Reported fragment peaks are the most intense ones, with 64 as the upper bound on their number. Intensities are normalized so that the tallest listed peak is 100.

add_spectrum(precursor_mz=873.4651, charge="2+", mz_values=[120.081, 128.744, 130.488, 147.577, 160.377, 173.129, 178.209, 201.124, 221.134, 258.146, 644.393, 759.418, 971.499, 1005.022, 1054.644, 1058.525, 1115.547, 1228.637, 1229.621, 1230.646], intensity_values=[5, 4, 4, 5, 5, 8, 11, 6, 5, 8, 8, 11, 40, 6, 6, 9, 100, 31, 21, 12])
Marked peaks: 644.393 y(5)+, 759.418 y(6)+ +D, 971.499 y(8)+ +PD, 1058.525 y(9)+ +S, 1115.547 y(10)+ +G, 1228.637 y(11)+ +L, 201.124 b(2)+ +SI, 258.146 b(3)+ +G, 173.129 a(2)+, 120.081 imm(F)
Rank 1: SIGFLLGSPDDAVIWR
Assignment confidence: confident
Formula: C81H124N20O23 | Monoisotopic mass: 1744.9148 Da | Precursor error: +0.5 ppm | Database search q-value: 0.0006 | Observed mass: 1744.916 Da | Cleavage: one end was not made by the enzyme

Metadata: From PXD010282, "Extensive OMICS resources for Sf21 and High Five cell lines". The study's record names Spodoptera frugiperda and Trichoplusia ni. Protease used: trypsin. Fragments with a clear isotope pattern were recalculated as singly charged ions.